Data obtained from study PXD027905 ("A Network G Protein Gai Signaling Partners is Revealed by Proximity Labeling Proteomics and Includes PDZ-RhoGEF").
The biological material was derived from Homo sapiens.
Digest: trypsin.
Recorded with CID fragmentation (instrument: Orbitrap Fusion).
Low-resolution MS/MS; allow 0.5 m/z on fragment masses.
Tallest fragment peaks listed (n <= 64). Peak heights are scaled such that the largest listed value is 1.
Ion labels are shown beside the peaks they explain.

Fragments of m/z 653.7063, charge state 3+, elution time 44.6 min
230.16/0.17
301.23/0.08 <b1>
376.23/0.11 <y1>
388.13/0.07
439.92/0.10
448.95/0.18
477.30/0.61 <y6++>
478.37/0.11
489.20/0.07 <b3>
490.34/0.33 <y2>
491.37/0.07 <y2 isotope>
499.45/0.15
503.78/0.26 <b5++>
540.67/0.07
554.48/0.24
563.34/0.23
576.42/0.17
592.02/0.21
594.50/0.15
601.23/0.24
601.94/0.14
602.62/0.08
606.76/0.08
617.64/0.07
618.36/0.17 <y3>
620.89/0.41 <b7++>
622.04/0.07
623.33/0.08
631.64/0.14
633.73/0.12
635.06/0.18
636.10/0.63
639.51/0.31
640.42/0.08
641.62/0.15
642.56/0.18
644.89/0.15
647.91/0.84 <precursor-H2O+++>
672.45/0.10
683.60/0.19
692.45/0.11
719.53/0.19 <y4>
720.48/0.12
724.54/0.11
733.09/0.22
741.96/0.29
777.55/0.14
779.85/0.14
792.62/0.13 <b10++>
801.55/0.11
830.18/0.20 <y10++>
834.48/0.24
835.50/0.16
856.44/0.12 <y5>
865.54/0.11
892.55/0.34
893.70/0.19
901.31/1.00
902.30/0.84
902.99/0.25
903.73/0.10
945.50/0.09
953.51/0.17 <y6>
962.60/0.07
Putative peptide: (tmt)-ATSC(cam)K(tmt)PHTQNK(tmt)
Probability correct: 99%
Mods: a TMT 6/10/11-plex tag on the N-terminus, carbamidomethylation on C4, a TMT 6/10/11-plex tag on K5 and a TMT 6/10/11-plex tag on K11; Elemental formula: C75[13C]12H146N21[15N]3O24S; Error: -0.3 ppm; Bond coverage: 8 of 10; Protein's organism: Homo sapiens